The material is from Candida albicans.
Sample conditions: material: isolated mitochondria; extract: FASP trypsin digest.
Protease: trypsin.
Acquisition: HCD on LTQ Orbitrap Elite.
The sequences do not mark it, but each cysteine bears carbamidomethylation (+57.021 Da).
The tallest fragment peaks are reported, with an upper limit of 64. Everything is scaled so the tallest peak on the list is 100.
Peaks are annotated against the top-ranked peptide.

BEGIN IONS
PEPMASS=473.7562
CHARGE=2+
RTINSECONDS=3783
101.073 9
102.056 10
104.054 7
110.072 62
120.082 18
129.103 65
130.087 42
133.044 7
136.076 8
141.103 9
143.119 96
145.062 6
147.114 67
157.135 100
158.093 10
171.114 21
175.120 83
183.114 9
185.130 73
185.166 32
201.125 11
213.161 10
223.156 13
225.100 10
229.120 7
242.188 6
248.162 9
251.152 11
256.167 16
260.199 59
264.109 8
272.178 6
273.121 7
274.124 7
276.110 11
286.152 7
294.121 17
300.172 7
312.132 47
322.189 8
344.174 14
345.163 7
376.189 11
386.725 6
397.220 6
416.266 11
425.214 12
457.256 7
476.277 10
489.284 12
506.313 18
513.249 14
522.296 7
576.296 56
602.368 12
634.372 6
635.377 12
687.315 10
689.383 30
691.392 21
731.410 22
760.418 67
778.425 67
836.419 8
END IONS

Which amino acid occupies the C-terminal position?
Lysine, K.

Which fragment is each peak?
147.114  y1+
129.103  y1-H2O+
110.072  H immonium
260.199  y2+
312.132  b3+
130.087  y1-NH3+
120.082  F immonium
294.121  b3-H2O+
513.249  internal-HIFD
635.377  y5+
425.214  b4+
376.189  internal-IFD
687.315  b6+
522.296  y4+
397.220  a4+
386.725  y6++
242.188  y2-H2O+

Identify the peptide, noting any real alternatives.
{"SSHIFDLK": "98%"}